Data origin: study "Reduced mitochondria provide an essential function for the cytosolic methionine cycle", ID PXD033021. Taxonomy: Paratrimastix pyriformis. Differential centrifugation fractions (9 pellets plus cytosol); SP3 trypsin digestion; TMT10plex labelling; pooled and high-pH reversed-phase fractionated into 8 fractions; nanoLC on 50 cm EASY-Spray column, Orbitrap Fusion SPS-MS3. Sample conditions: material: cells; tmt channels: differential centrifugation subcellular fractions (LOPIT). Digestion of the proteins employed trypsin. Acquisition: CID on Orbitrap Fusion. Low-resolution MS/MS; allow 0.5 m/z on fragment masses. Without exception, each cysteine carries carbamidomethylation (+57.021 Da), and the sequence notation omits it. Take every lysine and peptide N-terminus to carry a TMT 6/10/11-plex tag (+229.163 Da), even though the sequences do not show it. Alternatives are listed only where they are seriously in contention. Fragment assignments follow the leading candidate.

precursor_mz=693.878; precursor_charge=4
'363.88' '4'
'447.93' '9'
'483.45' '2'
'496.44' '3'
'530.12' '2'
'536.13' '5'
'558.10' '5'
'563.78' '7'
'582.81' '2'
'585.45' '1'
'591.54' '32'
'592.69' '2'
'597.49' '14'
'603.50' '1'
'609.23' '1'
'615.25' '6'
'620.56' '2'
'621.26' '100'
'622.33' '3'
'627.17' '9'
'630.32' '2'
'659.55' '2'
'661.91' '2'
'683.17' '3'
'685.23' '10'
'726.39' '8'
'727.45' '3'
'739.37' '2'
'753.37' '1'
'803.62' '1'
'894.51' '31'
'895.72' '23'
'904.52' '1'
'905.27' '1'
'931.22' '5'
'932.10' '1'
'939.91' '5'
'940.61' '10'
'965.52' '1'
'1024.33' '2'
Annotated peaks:
726.39 y(7)
363.88 y(7)^2
894.51 y(9)
447.93 y(9)^2
483.45 y(10)^2
939.91 b(15)^2
1024.33 b(17)^2
931.22 b(15)-H2O^2
727.45 y(7)+i
Hits: {"KTASNEATATATTTAPAPAPTQGR": "90%"}
Formula: C111[13C]8H200N32[15N]2O41 | Share of listed intensity explained: 21% | Source protein: Uncharacterized protein (PAPYR_11318, A0ABQ8U5T1) | Location: 30-53 | Taxon: Paratrimastix pyriformis | Neutral mass: 2771.483 Da | Order not shown by the fragments: K1-T14, P16-A17, P18-R24